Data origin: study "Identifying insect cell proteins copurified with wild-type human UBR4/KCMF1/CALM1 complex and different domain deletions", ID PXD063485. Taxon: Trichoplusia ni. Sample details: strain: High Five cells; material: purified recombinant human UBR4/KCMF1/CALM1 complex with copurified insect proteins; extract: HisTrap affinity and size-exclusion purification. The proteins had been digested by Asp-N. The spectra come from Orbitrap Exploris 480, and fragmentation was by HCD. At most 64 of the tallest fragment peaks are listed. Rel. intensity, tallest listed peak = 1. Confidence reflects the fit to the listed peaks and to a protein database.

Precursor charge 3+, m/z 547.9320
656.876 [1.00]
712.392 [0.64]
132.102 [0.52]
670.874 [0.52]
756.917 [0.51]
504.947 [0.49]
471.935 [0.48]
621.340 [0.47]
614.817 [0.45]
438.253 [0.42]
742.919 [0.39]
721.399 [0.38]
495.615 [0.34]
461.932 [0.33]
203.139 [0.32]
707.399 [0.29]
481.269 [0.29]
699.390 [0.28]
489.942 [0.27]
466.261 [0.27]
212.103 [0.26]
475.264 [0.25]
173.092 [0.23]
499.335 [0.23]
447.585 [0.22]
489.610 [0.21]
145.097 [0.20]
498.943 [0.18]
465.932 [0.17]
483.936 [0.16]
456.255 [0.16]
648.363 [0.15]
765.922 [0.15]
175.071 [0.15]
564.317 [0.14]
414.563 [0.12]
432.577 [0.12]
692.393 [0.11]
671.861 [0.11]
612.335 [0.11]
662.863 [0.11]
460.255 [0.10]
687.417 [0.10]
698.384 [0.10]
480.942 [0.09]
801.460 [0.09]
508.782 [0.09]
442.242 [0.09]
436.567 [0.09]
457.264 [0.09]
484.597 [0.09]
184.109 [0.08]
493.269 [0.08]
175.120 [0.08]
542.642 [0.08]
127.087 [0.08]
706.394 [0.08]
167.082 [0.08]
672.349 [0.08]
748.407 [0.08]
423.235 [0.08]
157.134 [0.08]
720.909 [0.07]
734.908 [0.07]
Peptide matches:
1. DSPNPDSQNSTPVKR (fairly high)
Formula: C66H108N22O27
Precursor mass error: -0.8 ppm
Explained intensity: 9%
Cleavages seen: 6 of 14
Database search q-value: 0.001
Protein: Titin homolog (LOC113500926, A0A7E5WB68)
Protein's organism: Trichoplusia ni
Specificity: one end was not made by the enzyme
Order taken from the database: D1-N4, P5-D6, S7-Q8, S10-T11, P12-K14
What each peak is:
y11²⁺ 614.817
y4 499.335
y8-H2O²⁺ 456.255
a2 175.071
y6 687.417
y7 801.460
y9²⁺ 508.782
y1 175.120